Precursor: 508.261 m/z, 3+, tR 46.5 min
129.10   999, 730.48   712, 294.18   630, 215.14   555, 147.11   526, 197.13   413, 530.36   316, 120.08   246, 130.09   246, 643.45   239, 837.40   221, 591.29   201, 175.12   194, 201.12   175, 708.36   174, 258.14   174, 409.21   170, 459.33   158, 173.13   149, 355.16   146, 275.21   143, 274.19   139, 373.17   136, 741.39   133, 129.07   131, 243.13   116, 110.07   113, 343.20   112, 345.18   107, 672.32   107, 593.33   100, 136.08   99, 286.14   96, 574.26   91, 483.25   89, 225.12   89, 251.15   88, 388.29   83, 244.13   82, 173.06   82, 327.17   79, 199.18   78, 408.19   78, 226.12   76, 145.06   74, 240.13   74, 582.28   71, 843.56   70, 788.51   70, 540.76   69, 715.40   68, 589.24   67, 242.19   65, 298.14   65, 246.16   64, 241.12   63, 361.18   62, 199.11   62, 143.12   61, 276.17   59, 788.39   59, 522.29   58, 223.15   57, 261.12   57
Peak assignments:
147.11,y1
294.18,y2
409.21,y3
522.29,y4
593.33,y5
708.36,y6
837.40,y7
483.25,y8^2
540.76,y9^2
591.29,y10^2
243.13,b2
129.10,y1-H2O
130.09,y1-NH3
276.17,y2-H2O
582.28,y10-H2O^2
225.12,b2-H2O
215.14,a2
327.17,internal TDK-H2O
345.18,internal TDK
355.16,internal DKE-H2O
373.17,internal DKE
120.08,imm F
Candidate: EIVTDKEDALDFK, more likely than not, 70%; else EIVTDKQ(+0.98)DALDFK, less likely, 20%
Observed mass: 1521.761 Da

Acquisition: The sample was prepared from Homo sapiens. Experimental condition: clinical group: histologically normal; time: adult; material: CD8+ T cells; extract: basic reversed-phase peptide fractionation; method: basic reversed-phase fractionation, LTQ Orbitrap Elite; fraction: 21. The protease used was trypsin. The technique used to fragment the peptides was HCD.